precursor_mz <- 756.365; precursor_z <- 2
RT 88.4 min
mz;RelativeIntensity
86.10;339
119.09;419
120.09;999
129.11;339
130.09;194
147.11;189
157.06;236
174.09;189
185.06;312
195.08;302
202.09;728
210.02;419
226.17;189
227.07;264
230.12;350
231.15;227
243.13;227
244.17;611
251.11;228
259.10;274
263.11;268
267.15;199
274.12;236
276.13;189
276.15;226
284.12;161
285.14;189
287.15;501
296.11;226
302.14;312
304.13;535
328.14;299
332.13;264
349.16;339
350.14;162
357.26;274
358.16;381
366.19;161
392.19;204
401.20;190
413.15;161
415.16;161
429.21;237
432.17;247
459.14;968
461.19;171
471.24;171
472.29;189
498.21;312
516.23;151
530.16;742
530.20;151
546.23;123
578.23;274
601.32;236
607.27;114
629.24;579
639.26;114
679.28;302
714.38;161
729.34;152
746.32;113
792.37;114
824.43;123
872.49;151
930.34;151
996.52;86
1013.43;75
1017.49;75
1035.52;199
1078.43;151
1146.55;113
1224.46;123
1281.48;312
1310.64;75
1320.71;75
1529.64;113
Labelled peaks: 147.11 y1 +K | 244.17 y2 +P | 357.26 y3 +I | 472.29 y4 +N[+0.9840] | 601.32 y5 +E | 872.49 y8 +SAL | 202.09 b2 +SN | 349.16 b3 +F | 130.09 y1-NH3 | 185.06 b2-NH3 | 332.13 b3-NH3 | 174.09 a2 | 429.21 int ALEN[+0.9840] | 120.09 imm F
Assignment: SNFQYSALEN[+0.9840]IPK (0.99)
Mods: deamidation on N10
Chemical formula: C68H102N16O23
Bonds covered: 8 of 12
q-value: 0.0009
Precursor neutral mass: 1510.715 Da
Order not shown by the fragments: S1-N2, Q4-Y5, S6-L8

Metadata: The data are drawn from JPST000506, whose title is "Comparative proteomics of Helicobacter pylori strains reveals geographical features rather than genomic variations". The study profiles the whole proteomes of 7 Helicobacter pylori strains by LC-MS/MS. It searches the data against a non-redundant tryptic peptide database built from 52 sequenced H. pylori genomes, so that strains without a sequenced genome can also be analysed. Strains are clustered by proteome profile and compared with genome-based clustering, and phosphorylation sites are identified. The sample: organism: Helicobacter pylori. Proteins were subjected to digestion with trypsin.